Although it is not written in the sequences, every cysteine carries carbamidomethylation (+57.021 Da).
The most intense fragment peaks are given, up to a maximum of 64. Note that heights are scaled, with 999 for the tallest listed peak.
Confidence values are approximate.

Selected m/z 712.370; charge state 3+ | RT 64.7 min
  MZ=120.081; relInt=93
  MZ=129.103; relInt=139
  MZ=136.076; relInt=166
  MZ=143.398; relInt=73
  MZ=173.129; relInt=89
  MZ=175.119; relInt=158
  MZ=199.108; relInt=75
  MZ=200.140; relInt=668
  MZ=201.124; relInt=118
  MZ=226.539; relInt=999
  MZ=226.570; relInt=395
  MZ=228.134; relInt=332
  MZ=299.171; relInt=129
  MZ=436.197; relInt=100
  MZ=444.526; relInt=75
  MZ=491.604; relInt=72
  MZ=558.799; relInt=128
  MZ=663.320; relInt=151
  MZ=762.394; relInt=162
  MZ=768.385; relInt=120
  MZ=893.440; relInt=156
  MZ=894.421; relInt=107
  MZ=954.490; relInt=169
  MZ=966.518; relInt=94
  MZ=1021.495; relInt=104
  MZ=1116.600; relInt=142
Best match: NIASLTGTKDLQMVNITCR
Probability: 0.99
Runners-up: -
Mods: only the fixed ones; Theoretical neutral mass: 2134.0875 Da; Bonds covered: 9 of 18; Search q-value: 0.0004; Neutral mass: 2134.088 Da
Ions assigned:
  MZ=120.081; relInt=93; ion=?
  MZ=129.103; relInt=139; ion=?
  MZ=136.076; relInt=166; ion=?
  MZ=143.398; relInt=73; ion=?
  MZ=173.129; relInt=89; ion=int. SL-CO
  MZ=175.119; relInt=158; ion=y(1)
  MZ=199.108; relInt=75; ion=?
  MZ=200.140; relInt=668; ion=a(2)
  MZ=201.124; relInt=118; ion=int. SL
  MZ=226.539; relInt=999; ion=?
  MZ=226.570; relInt=395; ion=?
  MZ=228.134; relInt=332; ion=b(2)
  MZ=299.171; relInt=129; ion=b(3)
  MZ=436.197; relInt=100; ion=y(3)
  MZ=444.526; relInt=75; ion=?
  MZ=491.604; relInt=72; ion=?
  MZ=558.799; relInt=128; ion=?
  MZ=663.320; relInt=151; ion=y(5)
  MZ=762.394; relInt=162; ion=y(6)
  MZ=768.385; relInt=120; ion=y(13)++
  MZ=893.440; relInt=156; ion=y(7)
  MZ=894.421; relInt=107; ion=?
  MZ=954.490; relInt=169; ion=y(17)++
  MZ=966.518; relInt=94; ion=?
  MZ=1021.495; relInt=104; ion=y(8)
  MZ=1116.600; relInt=142; ion=?

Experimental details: Biological source: Fomitopsis pinicola. Peptides were produced with trypsin as the protease. Measurements were performed with Orbitrap Exploris 480 as the instrument.